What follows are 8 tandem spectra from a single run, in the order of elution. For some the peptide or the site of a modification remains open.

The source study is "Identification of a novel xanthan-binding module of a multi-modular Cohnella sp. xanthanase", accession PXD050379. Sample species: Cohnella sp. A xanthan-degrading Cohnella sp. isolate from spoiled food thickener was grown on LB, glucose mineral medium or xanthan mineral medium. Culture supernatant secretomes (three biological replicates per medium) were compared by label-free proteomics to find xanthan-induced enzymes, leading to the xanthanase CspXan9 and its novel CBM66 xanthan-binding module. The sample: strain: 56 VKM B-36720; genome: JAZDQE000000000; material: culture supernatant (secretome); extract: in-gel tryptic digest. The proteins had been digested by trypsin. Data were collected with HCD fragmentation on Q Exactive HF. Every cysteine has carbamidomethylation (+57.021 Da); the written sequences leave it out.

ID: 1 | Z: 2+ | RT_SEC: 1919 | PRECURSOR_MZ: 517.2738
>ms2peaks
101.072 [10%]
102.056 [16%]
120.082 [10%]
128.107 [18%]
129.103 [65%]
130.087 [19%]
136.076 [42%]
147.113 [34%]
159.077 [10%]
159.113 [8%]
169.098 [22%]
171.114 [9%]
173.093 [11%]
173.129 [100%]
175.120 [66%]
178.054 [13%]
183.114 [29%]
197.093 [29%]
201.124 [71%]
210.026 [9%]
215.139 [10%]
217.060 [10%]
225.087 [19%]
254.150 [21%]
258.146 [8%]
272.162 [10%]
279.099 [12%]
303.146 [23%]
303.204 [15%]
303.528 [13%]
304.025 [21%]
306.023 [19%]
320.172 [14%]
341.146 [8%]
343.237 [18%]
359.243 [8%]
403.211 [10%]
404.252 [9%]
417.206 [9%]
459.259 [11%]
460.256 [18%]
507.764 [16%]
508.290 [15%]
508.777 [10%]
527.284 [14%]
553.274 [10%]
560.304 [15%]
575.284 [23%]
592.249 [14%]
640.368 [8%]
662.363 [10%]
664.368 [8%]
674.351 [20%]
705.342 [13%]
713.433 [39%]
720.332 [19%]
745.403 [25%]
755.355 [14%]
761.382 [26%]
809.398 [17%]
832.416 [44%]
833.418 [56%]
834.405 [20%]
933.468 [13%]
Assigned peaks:
ion	m/z
y1	175.12
y4	460.26
y5	575.28
y6	674.35
y7	761.38
y8	832.42
y9	933.47
b2	201.12
b3	272.16
b2-H2O	183.11
b3-H2O	254.15
a2	173.13
prec-H2O^2	507.76
internal ASV	258.15
y8 M+1	833.42
Candidate peptides: {"VTASVDAVDR isolated at M+1": "99%"}
Protein: Alanine--tRNA ligase (alaS, A0ABT6TIS6)

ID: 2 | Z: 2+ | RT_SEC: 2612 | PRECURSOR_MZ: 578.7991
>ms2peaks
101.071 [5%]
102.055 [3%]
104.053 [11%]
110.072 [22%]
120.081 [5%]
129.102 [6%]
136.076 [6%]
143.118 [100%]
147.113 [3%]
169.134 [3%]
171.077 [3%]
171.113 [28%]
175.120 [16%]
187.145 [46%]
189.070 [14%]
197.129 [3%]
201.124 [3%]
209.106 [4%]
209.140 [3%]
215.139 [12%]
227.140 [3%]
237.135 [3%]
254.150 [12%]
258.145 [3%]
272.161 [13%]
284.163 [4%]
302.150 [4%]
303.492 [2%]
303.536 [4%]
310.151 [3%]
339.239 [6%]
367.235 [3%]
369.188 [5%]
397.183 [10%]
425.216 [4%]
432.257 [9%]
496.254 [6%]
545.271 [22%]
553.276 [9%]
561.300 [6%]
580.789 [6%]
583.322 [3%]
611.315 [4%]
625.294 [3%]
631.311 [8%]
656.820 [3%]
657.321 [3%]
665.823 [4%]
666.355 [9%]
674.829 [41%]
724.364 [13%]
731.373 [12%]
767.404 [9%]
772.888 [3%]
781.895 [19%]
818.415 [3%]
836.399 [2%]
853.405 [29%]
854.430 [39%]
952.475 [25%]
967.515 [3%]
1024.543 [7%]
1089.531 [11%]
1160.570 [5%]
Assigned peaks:
ion	m/z
y1	175.12
y3	425.22
y4	553.28
y5	666.36
y6	767.40
y7	854.43
y8	967.52
y9	1024.54
b2	189.07
b3	302.15
b7	731.37
b8	818.42
internal GIS	258.15
imm. Q	101.07
imm. M	104.05
imm. Y	136.08
Candidate peptides: {"MGISTIQSYR isolated at M+1": "99%"}

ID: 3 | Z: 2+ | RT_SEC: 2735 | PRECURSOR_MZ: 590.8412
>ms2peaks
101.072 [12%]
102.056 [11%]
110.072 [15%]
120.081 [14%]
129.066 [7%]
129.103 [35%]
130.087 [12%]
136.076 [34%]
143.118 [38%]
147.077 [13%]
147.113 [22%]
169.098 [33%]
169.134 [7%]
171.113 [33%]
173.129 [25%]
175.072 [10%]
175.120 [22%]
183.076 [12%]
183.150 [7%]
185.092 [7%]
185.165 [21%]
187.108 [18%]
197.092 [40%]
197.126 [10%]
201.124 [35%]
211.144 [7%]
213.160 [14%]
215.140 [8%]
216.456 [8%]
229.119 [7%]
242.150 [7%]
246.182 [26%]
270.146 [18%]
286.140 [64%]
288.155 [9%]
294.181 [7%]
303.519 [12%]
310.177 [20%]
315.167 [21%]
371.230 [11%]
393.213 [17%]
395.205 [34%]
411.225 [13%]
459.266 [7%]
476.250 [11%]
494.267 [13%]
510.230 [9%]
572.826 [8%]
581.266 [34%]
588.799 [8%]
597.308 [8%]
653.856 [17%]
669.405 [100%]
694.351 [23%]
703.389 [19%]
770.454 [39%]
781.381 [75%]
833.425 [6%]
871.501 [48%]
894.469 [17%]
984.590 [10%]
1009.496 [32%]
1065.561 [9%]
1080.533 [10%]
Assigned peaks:
ion	m/z
y1	175.12
y5	459.27
y7	669.41
y8	770.45
y9	871.50
y10	984.59
b2	197.09
b3	310.18
b4	411.23
b4-H2O	393.21
b5-H2O	494.27
a2	169.10
Candidate peptides: {"[+42.0106]-GPLTTPIGGGIR": "85%"}
Precursor mass error: +5.6 ppm

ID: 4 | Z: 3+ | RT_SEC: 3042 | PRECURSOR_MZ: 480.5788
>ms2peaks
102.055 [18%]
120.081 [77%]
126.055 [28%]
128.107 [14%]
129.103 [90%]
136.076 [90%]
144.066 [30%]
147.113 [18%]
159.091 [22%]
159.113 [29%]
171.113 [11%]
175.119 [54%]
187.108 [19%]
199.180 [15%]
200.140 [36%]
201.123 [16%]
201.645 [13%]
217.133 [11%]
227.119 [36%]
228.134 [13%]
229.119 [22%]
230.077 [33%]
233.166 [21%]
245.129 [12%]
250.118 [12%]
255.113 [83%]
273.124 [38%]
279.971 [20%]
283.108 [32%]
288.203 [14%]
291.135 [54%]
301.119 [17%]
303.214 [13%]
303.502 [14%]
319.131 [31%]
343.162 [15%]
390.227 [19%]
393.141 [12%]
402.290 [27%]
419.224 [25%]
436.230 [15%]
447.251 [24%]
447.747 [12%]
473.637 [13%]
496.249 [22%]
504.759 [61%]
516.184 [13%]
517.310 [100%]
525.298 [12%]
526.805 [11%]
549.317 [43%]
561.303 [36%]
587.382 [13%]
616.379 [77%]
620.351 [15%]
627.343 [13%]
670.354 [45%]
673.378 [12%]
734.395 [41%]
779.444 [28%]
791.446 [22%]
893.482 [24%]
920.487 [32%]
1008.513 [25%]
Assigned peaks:
ion	m/z
y1	175.12
y2	303.21
y3	402.29
y3^2	201.65
y4	517.31
y5	616.38
y6	779.44
y6^2	390.23
y7	893.48
y7^2	447.25
y8	1008.51
y8^2	504.76
y9^2	561.30
b2	319.13
y8-NH3^2	496.25
b2-H2O	301.12
a1	144.07
a2	291.14
internal ID-CO	201.12
internal ID	229.12
internal DN	230.08
internal IDN	343.16
internal DNY	393.14
imm. E	102.06
imm. F	120.08
imm. Y	136.08
Candidate peptides: {"[+42.0106]-EFIDNYVDVKR": "80%"}

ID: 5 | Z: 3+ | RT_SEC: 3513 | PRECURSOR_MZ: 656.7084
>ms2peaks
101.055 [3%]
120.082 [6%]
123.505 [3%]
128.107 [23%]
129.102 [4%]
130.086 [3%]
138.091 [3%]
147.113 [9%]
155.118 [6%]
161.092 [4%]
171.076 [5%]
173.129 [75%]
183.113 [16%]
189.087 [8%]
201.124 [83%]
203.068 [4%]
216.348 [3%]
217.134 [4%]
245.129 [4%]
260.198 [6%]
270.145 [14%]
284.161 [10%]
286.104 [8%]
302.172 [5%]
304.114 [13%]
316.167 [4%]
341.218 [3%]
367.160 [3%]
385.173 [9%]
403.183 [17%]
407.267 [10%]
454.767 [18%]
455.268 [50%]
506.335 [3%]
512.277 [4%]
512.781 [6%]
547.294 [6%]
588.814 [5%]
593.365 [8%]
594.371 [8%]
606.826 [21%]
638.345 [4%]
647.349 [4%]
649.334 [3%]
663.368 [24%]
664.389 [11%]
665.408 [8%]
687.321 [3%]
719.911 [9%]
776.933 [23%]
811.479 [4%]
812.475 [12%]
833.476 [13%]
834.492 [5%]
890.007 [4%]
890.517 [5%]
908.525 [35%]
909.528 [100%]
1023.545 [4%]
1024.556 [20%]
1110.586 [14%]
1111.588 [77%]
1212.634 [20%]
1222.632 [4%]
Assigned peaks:
ion	m/z
y12	1212.63
y12^2	606.83
y13^2	663.37
y14^2	719.91
y15^2	776.93
y16^2	833.48
y17^2	890.01
b2	189.09
b3	302.17
b2-H2O	171.08
b3-H2O	284.16
b5-NH3	512.28
a2	161.09
y17^2 M+1	890.52
Candidate peptides: {"STLLNILGGLDRPSAGQVR isolated at M+1": "90%"}
Protein: ABC transporter ATP-binding protein (KB449_16180, A0ABT6TI80)

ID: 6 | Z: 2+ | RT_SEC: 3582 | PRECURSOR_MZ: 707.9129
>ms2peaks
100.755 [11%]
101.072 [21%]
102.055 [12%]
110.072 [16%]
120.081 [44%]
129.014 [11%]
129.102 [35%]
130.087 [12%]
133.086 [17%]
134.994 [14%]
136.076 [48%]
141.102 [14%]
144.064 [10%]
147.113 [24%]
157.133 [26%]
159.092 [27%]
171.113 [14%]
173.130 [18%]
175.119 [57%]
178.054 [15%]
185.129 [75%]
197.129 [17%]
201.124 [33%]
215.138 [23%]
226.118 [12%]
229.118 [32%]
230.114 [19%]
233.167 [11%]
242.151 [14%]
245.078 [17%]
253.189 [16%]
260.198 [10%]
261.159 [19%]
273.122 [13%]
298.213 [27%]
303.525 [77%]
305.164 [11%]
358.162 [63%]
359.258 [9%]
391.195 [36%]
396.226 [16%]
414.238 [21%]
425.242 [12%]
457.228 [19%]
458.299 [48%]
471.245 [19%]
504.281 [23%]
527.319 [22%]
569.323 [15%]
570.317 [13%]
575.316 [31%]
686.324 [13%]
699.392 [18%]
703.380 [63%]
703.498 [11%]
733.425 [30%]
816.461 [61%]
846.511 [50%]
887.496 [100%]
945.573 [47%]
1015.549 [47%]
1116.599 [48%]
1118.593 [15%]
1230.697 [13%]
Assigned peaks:
ion	m/z
y1	175.12
y3	391.20
y4	504.28
y5	575.32
y6	703.38
y7	816.46
y8	887.50
y9	1015.55
y10	1116.60
b2	185.13
b3	298.21
b5	527.32
a2	157.13
internal ALTQ	414.24
imm. Q	101.07
imm. E	102.06
Candidate peptides: {"LALTQAIQALSER isolated at M+1": "99%"}
Protein: RNA polymerase sigma factor (sigF, A0ABT6TF10)

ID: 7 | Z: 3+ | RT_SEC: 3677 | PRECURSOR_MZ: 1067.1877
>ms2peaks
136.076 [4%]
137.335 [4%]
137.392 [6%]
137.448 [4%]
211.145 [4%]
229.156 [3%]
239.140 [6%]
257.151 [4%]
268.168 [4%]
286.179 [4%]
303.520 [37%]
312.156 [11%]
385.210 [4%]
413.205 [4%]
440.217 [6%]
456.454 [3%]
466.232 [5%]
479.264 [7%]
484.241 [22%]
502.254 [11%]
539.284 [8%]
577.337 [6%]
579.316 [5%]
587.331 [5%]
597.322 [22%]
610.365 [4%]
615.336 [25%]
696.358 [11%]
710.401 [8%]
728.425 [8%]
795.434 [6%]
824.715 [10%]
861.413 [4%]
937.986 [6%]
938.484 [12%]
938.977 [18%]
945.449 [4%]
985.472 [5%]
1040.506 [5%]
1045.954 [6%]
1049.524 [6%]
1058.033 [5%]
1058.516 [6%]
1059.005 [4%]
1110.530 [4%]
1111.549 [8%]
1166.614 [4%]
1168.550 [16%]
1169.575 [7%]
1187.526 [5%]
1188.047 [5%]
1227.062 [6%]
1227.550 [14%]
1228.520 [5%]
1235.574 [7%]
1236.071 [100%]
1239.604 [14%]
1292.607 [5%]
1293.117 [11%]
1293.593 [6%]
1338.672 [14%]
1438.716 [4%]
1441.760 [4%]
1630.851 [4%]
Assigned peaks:
ion	m/z
y4	479.26
y9	1110.53
y17^2	1045.95
y20^2	1187.53
y21^2	1236.07
y22^2	1292.61
b5	502.25
b6	615.34
b7	728.43
y21-H2O^2	1227.06
y21-NH3^2	1227.55
b3-H2O	312.16
b4-H2O	413.21
b5-H2O	484.24
b6-H2O	597.32
b7-H2O	710.40
internal LP	211.15
internal ITA-H2O	268.17
internal ITA	286.18
internal VSPT	385.21
internal PPVSPT	579.32
imm. Y	136.08
y22^2 M+1	1293.12
Candidate peptides: {"DTITALLPPVSPTYQDNFDQMEKDFNAK isolated at M+1": "90%"}
Protein: Extracellular solute-binding protein (KB449_27180, A0ABT6TP85)

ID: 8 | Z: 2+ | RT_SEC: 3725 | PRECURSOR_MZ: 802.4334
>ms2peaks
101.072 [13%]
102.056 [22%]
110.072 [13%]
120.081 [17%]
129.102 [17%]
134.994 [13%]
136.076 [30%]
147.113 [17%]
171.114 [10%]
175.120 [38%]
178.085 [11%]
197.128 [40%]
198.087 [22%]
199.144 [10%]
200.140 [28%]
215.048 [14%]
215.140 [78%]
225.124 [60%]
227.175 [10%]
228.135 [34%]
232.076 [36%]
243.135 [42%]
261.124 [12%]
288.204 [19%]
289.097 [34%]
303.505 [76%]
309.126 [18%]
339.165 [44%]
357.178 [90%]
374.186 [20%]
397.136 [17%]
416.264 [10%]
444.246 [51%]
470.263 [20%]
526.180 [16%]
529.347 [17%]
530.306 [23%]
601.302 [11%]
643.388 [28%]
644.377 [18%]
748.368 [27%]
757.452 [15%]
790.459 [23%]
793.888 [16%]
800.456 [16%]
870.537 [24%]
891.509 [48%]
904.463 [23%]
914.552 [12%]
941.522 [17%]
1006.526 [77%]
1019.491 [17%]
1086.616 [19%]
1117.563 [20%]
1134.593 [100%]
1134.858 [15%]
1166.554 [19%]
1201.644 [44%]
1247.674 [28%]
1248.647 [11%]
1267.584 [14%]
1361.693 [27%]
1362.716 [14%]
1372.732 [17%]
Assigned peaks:
ion	m/z
y1	175.12
y2	288.20
y3	416.26
y4	530.31
y5	643.39
y6	790.46
y7	891.51
y8	1006.53
y9	1134.59
y10	1247.67
b2	243.14
b3	357.18
b4	470.26
y9-NH3	1117.56
b2-H2O	225.12
b3-H2O	339.17
a1	102.06
a2	215.14
internal IN-CO	200.14
internal IN	228.14
imm. Q	101.07
imm. F	120.08
Candidate peptides: {"[+42.0106]-SINIQDTFLNQLR": "85%"}
Precursor mass error: +9.8 ppm